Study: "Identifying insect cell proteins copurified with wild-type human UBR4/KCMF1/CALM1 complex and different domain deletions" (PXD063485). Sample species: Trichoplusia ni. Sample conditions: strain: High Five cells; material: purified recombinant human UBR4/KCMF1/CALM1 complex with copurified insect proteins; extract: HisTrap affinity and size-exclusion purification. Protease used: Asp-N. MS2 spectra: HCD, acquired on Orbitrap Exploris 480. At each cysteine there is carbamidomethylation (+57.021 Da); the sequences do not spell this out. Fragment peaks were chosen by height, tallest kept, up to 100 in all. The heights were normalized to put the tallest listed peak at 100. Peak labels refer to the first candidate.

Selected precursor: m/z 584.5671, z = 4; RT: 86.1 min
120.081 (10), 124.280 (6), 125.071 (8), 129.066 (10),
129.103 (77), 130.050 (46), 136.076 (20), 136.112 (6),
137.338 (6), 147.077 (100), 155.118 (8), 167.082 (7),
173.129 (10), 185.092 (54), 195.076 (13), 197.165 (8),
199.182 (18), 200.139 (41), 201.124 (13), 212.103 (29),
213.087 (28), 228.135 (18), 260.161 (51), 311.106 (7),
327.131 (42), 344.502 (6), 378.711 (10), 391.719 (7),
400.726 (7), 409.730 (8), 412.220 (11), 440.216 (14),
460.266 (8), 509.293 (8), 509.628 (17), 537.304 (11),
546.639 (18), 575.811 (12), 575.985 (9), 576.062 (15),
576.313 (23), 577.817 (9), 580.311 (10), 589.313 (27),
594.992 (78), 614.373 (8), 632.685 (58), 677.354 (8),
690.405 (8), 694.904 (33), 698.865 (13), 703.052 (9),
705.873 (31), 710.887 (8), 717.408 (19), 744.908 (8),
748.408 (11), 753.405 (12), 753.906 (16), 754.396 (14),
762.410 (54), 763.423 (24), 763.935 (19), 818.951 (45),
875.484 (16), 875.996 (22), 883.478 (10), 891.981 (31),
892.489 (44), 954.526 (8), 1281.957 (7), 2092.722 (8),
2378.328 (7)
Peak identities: y1 at 147.077; y2 at 260.161; y12++ at 694.904; y13+++ at 509.293; y15+++ at 575.985; y16++ at 891.981; y16+++ at 594.992; y17+++ at 632.685; b2 at 213.087; b3 at 327.131; b4 at 440.216; y1-H2O at 129.066; y1-NH3 at 130.050; y14-H2O++ at 818.951; y16-NH3++ at 883.478; b2-H2O at 195.076; a2 at 185.092; a4 at 412.220; precursor-NH3++++ at 580.311; NI-CO internal at 200.139; PN internal at 212.103; NI internal at 228.135; imm Y at 136.076; y16++ M+1 at 892.489
Match: DPNIIGAEHYNVARGVQKILQ [0.90]
Mods: none
Calculated mass: 2334.2444 Da
Share of listed intensity explained: 54%
Bond coverage: 9 of 20
Stretches of unproven order: D1-P2, A7-E8, Y10-I19